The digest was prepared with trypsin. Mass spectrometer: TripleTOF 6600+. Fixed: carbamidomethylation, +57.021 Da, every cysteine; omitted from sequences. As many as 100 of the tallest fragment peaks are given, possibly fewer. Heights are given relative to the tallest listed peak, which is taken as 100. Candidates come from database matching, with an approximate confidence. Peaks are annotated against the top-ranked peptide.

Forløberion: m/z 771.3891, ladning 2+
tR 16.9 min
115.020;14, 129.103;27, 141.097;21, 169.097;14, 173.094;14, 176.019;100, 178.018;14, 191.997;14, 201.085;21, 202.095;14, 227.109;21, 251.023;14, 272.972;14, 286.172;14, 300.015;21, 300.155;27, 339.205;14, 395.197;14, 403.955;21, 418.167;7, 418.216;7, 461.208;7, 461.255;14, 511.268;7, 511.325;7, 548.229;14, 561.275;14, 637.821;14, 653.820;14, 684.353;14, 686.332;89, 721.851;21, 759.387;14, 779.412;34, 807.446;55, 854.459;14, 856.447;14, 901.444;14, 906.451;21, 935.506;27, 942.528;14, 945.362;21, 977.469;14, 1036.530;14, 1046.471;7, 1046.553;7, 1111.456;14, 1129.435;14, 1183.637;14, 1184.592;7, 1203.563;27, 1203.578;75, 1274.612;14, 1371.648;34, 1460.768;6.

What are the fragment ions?
y12^2+ 686.332, y10 1203.578, y12 1371.648, y13^2+ 721.851, y7 906.451, b4 339.205, y11^2+ 637.821, y6 759.387, y8 977.469, y11 1274.612

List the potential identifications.
VAPAPEAFQDNNLR
Reliability: firm

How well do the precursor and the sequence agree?
theoretical_mz=771.3890; error=+0.2 ppm.

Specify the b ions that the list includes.
b4.

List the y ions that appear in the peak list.
y6, y7, y8, y10, y11, y12 and y13.

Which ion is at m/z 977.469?
m/z: 977.469 | Ion: y8 | Description: the last 8 residues (AFQDNNLR), charge 1+